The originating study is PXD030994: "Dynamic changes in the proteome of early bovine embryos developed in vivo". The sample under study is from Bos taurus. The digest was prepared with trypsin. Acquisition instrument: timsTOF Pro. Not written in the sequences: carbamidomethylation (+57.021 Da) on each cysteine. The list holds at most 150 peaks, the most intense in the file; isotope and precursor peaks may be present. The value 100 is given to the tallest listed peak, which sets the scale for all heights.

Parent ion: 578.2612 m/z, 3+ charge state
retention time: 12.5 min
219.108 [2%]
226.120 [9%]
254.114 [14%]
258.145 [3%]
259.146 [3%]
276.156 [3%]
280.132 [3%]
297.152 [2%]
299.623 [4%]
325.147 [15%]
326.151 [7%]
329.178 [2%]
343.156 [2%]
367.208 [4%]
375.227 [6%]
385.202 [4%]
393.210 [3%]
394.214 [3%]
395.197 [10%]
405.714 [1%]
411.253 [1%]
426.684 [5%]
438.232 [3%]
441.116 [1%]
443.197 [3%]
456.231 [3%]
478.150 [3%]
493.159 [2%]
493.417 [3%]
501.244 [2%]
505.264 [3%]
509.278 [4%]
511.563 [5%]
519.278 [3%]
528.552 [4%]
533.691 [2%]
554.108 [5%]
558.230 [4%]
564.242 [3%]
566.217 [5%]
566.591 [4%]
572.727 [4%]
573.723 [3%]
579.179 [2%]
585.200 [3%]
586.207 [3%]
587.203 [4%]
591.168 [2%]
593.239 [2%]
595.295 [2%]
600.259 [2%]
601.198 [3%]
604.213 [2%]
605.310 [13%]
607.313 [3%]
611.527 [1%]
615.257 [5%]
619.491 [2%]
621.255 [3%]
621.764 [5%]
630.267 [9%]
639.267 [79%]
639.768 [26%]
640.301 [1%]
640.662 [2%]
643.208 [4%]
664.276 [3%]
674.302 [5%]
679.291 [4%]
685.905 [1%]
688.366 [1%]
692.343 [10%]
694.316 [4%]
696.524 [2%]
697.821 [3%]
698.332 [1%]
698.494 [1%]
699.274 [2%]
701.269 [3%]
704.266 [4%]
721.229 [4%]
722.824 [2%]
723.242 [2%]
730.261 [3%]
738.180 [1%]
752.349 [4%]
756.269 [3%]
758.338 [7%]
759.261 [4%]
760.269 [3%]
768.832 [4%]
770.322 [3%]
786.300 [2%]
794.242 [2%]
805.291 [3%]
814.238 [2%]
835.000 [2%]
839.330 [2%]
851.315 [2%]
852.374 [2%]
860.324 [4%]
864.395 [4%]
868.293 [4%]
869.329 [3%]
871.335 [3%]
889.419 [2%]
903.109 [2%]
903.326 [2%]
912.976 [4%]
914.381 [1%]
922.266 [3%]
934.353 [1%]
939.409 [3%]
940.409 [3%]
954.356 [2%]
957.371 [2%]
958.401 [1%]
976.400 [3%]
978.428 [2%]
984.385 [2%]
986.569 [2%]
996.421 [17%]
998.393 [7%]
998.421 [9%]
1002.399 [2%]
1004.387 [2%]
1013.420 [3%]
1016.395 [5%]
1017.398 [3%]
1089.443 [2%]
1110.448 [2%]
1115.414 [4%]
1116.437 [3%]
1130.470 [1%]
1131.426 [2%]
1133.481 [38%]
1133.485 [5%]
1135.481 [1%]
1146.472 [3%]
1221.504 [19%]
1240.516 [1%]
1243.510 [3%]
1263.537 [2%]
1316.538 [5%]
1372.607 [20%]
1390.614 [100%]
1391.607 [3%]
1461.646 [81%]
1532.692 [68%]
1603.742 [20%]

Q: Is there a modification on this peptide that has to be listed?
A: No modifications to list.

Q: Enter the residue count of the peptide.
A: Peptide length = 17 residues.

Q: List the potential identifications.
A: EAAALGSHGSCSTEVEK - 99%

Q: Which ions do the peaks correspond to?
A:
| m/z | ion |
|---|---|
| 254.114 | b3-H2O |
| 258.145 | y2-H2O |
| 276.156 | y2 |
| 325.147 | b4-H2O |
| 326.151 | b4-H2O isotope |
| 329.178 | ALGS internal |
| 343.156 | b4 |
| 375.227 | y3 |
| 426.684 | y7 2+ |
| 438.232 | b5-H2O |
| 558.230 | y10-H2O 2+ |
| 605.310 | y5 |
| 615.257 | b13 2+ |
| 630.267 | y12-H2O 2+ |
| 639.267 | y12 2+ |
| 639.768 | y12 2+ isotope |
| 692.343 | y6 |
| 722.824 | y14-NH3 2+ |
| 758.338 | y15-NH3 2+ |
| 852.374 | y7 |
| 939.409 | y8 |
| 978.428 | y9-H2O |
| 996.421 | y9 |
| 1110.448 | b12-H2O |
| 1116.437 | y10-NH3 |
| 1133.485 | y10 |
| 1372.607 | y13-H2O |
| 1390.614 | y13 |
| 1391.607 | y13 isotope |
| 1461.646 | y14 |
| 1532.692 | y15 |
| 1603.742 | y16 |

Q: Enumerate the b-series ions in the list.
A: b4 and b13.

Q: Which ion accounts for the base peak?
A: The peak at m/z 1390.614 is assigned to y13, which represents the last 13 residues (LGSHGSCSTEVEK), charge 1+.

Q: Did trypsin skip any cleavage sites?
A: None were missed.

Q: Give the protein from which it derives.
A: V-type proton ATPase subunit G 1 (ATP6V1G1, P79251), residues 59 to 75.